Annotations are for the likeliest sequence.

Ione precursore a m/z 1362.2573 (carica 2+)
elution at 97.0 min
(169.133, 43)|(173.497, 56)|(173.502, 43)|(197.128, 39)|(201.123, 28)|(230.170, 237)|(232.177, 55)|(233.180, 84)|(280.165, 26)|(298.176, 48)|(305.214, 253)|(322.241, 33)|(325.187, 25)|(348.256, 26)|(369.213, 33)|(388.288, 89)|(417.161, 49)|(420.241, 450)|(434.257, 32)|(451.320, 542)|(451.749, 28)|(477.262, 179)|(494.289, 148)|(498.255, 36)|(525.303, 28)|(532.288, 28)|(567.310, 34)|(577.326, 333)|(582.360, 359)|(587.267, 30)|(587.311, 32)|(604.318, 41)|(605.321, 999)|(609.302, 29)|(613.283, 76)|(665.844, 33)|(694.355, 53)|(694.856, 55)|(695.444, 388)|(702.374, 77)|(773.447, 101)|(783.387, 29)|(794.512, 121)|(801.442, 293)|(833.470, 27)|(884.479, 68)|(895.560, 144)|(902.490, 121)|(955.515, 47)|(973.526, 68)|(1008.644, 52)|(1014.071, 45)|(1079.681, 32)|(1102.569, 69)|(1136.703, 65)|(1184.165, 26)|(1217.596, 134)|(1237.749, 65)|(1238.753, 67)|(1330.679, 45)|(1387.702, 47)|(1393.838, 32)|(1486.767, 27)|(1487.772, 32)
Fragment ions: b3 = 605.321, y1 = 451.320, b1 = 420.241, y3 = 695.444, y2 = 582.360, a3 = 577.326, b5 = 801.442, tag ion = 305.214, b2 = 477.262, y5 = 895.560, b9 = 1217.596, b6 = 902.490, y4 = 794.512, a5 = 773.447, b4 = 702.374, int PVTAED = 613.283, b8 = 1102.569, b6-18 = 884.479, b7 = 973.526, y9 isotope = 1238.753, y8 = 1136.703, y9 = 1237.749, y6 = 1008.644, int TAED = 417.161, int PVT = 298.176, b7-18 = 955.515, b11 = 1387.702, b10 = 1330.679, int PV-28 = 169.133, int PV = 197.128, int PVTAE = 498.255, int PVTA = 369.213, y7 = 1079.681, y11 = 1393.838, b12 isotope = 1487.772, b3-18 = 587.311, int VT = 201.123, b12 = 1486.767, int PVT-18 = 280.165, int QPV = 325.187
Candidate sequences:
1. [TMTpro]-DGQPVTAEDLGVTGALTVLMK[TMTpro] - near certain
Mods: a TMTpro tag on the N-terminus and a TMTpro tag on K21
Molecular formula: C107[13C]14H205N25[15N]4O38S
Calculated monoisotopic mass: 2722.5072 Da
Mass error: -2.6 ppm
Share of listed intensity explained: 81%
Order taken from the database: none

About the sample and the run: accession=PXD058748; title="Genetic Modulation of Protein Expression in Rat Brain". Organism of origin: Rattus norvegicus. Sample conditions: material: whole brain. Protein digestion was performed with trypsin. Which instrument and fragmentation? Orbitrap Fusion and HCD.